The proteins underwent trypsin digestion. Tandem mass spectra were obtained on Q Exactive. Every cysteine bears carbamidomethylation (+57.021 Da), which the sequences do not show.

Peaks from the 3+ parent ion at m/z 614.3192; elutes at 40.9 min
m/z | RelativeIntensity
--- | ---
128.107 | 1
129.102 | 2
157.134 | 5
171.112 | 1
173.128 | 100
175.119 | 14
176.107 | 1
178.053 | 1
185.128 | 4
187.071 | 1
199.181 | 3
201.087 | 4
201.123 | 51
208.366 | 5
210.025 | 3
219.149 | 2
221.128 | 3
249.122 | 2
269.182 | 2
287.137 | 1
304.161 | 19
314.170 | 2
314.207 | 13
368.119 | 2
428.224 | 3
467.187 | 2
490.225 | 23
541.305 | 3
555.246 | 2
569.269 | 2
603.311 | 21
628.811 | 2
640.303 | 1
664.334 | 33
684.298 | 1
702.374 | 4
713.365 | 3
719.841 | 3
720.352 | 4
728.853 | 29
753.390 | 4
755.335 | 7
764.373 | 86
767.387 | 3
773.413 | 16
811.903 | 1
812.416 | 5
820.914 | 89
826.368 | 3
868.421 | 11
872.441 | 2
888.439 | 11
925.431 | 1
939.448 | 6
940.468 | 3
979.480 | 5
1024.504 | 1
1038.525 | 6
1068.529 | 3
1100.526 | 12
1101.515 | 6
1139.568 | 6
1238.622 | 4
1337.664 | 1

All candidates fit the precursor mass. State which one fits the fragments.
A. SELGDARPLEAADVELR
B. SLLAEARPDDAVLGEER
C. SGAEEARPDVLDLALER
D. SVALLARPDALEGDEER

SLLAEARPDDAVLGEER, labeled B. Match counts for b and y ions: 5 for A, 17 for B, 2 for C and 2 for D.

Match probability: 99%
Fragment ions: 173.13 = a2, 820.91 = y15(2+), 764.37 = y14(2+), 201.12 = b2, 664.33 = y12(2+), 728.85 = y13(2+), 490.23 = y4, 603.31 = y5, 304.16 = y2, 773.41 = y7, 175.12 = y1, 314.21 = b3, 1100.53 = y10, 888.44 = y8, 1139.57 = b11, 157.13 = internal LA-CO, 702.37 = y6, 185.13 = internal LA, 201.09 = internal AE, 1068.53 = b10, 428.22 = internal AEAR, 314.17 = internal LAE, 628.81 = y11(2+), 811.90 = y15-H2O(2+), 171.11 = internal AV, 187.07 = internal DA, 287.14 = y2-NH3